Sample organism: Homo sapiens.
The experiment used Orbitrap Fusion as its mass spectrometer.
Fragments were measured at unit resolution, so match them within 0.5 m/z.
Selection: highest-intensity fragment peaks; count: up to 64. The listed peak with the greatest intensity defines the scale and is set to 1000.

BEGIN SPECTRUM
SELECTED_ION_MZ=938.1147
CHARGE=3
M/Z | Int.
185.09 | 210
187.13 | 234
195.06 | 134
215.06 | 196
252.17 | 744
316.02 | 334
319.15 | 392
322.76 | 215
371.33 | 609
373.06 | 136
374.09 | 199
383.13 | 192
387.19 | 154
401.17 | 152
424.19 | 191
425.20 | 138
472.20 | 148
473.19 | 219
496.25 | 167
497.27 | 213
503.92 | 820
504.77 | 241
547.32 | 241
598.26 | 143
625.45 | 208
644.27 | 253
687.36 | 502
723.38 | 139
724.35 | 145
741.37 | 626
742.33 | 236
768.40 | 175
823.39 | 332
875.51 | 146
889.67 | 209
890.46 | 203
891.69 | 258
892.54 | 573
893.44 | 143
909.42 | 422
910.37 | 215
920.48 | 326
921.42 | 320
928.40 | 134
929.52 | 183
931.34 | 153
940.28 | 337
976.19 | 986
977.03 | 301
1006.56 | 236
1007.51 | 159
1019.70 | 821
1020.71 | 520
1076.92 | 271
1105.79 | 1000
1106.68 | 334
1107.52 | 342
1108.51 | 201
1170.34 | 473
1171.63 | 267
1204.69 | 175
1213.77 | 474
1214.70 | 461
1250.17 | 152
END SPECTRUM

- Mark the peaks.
  1105.79 -> y22++, 976.19 -> y19++, 1019.70 -> y20++, 503.92 -> y10++, 741.37 -> y7, 371.33 -> y7++, 1213.77 -> y24++, 1170.34 -> y23++, 909.42 -> y9, 1107.52 -> y11, 316.02 -> b3, 1076.92 -> y21++, 644.27 -> y6, 547.32 -> y5, 742.33 -> y7 iso1, 1006.56 -> y10, 187.13 -> b2, 910.37 -> y9 iso1, 322.76 -> y6++, 185.09 -> y1, 1108.51 -> y11 iso1, 1204.69 -> y24-H2O++ or y12-H2O, 1007.51 -> y10 iso1, 387.19 -> b4, 724.35 -> y7-NH3, 723.38 -> y7-H2O

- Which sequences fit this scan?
  ADEASEGDSPAPAR[Label:13C(6)15N(4)]PEDTPPAPPPPPAR[Label:13C(6)15N(4)]
Probability: 0.99
Next best: none

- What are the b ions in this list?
  b2, b3 and b4.